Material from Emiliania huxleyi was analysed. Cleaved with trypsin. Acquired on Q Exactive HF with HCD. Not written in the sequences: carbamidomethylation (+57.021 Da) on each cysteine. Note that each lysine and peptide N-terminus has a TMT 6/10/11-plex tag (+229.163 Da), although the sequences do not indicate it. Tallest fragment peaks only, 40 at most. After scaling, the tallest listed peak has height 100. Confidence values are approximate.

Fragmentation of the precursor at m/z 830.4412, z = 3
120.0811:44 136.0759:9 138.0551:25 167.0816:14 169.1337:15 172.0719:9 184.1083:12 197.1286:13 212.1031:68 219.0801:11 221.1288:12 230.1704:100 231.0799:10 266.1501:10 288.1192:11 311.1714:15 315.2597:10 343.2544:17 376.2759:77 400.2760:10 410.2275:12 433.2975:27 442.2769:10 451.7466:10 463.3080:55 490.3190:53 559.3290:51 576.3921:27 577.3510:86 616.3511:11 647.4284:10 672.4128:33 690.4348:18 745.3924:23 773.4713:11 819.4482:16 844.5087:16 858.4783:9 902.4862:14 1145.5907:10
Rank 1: ITDIM(ox)TFETGNIAM(ox)ISGGK
Probability correct: 99%
Not ruled out: nothing close
Calculated mass: 2488.2959 Da; Error: +2.4 ppm; Bond coverage: 9 of 18; Neutral mass: 2488.302 Da
Ions assigned: y_1 +K = 376.28, y_2 +G = 433.30, y_3 +G = 490.32, y_4 +S = 577.35, y_5 +I = 690.43, b_1 +I = 343.25, b_3 +TD = 559.33, b_4 +I = 672.41, b_5 +M(ox) = 819.45, y_6-CH4SO = 773.47, y_7-CH4SO = 844.51, b_6-H2O = 902.49, a_1 = 315.26, internal GN = 172.07, internal AM(ox) = 219.08, internal ETG = 288.12, F immonium = 120.08, cleaved tag = 230.17
Probably mixed in: LGSEEITADIPNVGESALSK/3 at m/z 830.13, with b_2 = 400.28, y_2 = 463.31, y_3 = 576.39, b_4 = 616.35, y_4 = 647.43, b_5 = 745.39, b_6 = 858.48, b_9 = 1145.59